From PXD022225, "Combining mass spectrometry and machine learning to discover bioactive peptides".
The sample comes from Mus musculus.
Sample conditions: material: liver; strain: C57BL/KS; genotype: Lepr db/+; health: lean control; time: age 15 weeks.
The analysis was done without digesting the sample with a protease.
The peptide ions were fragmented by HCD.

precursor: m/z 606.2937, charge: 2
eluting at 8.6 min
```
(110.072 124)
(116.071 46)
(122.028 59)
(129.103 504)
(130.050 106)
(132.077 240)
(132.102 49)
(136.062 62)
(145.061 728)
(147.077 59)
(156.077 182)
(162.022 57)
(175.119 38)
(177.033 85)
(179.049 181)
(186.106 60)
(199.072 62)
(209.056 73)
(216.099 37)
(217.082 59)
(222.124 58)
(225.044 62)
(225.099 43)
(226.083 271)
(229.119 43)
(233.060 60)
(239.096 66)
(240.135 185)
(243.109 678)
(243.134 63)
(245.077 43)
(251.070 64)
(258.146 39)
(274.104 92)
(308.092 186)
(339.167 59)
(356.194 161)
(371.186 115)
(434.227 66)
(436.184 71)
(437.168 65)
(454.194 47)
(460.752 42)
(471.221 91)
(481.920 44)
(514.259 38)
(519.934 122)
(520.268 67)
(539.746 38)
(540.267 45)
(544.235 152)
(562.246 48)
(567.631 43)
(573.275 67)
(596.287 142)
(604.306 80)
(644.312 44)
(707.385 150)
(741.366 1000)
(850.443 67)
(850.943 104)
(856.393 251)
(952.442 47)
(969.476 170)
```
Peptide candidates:
1. NQLDPASSRSH (99%)
Formula: C48H78N18O19
Precursor error: +3.1 ppm
Explained intensity: 42%
Bond coverage: 7 of 10
Neutral mass: 1210.573 Da
Stretches of unproven order: N1-Q2, S7-R9
Fragment matches:
```
(110.072 124) "imm H"
(116.071 46) "n/a"
(122.028 59) "n/a"
(129.103 504) "n/a"
(130.050 106) "n/a"
(132.077 240) "n/a"
(132.102 49) "n/a"
(136.062 62) "n/a"
(145.061 728) "n/a"
(147.077 59) "n/a"
(156.077 182) "y1"
(162.022 57) "n/a"
(175.119 38) "n/a"
(177.033 85) "n/a"
(179.049 181) "n/a"
(186.106 60) "n/a"
(199.072 62) "n/a"
(209.056 73) "n/a"
(216.099 37) "n/a"
(217.082 59) "n/a"
(222.124 58) "n/a"
(225.044 62) "n/a"
(225.099 43) "b2-H2O"
(226.083 271) "b2-NH3"
(229.119 43) "internal-LD"
(233.060 60) "n/a"
(239.096 66) "n/a"
(240.135 185) "n/a"
(243.109 678) "b2"
(243.134 63) "n/a"
(245.077 43) "n/a"
(251.070 64) "n/a"
(258.146 39) "n/a"
(274.104 92) "n/a"
(308.092 186) "n/a"
(339.167 59) "b3-NH3"
(356.194 161) "b3"
(371.186 115) "y7^2"
(434.227 66) "n/a"
(436.184 71) "n/a"
(437.168 65) "n/a"
(454.194 47) "b4-NH3"
(460.752 42) "n/a"
(471.221 91) "b4"
(481.920 44) "n/a"
(514.259 38) "n/a"
(519.934 122) "n/a"
(520.268 67) "n/a"
(539.746 38) "n/a"
(540.267 45) "y10-H2O^2"
(544.235 152) "n/a"
(562.246 48) "n/a"
(567.631 43) "n/a"
(573.275 67) "y5"
(596.287 142) "n/a"
(604.306 80) "n/a"
(644.312 44) "y6"
(707.385 150) "n/a"
(741.366 1000) "y7"
(850.443 67) "n/a"
(850.943 104) "n/a"
(856.393 251) "y8"
(952.442 47) "b9-NH3"
(969.476 170) "b9"
```